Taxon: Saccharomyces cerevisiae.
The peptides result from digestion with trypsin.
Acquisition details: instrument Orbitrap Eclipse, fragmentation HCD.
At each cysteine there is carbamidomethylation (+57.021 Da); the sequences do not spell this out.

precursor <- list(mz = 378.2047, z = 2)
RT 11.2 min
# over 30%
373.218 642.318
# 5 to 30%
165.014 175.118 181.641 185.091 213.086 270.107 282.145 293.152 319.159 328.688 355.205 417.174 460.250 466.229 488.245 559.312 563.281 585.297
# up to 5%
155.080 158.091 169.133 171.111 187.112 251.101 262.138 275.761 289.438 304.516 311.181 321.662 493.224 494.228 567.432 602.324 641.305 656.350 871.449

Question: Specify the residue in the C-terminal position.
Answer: Arginine, i.e. R.

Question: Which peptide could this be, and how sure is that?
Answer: LGPDPTR [99%]

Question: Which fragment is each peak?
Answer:
- y3, 373.218
- y6, 642.318
- y5++, 293.152
- y4, 488.245
- b6-H2O, 563.281
- y5, 585.297
- int PD, 213.086
- int PD-CO, 185.091
- y1, 175.118
- int GPD, 270.107
- y3-H2O, 355.205
- b2, 171.111
- y6++, 321.662
- int GP, 155.080
- y1-NH3, 158.091

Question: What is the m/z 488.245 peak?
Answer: m/z 488.245 corresponds to y4, i.e. the last 4 residues (DPTR), charge 1+.

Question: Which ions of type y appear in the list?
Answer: y1, y3, y4, y5 and y6.

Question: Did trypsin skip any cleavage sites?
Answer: No site was missed.

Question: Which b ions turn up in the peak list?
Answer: b2.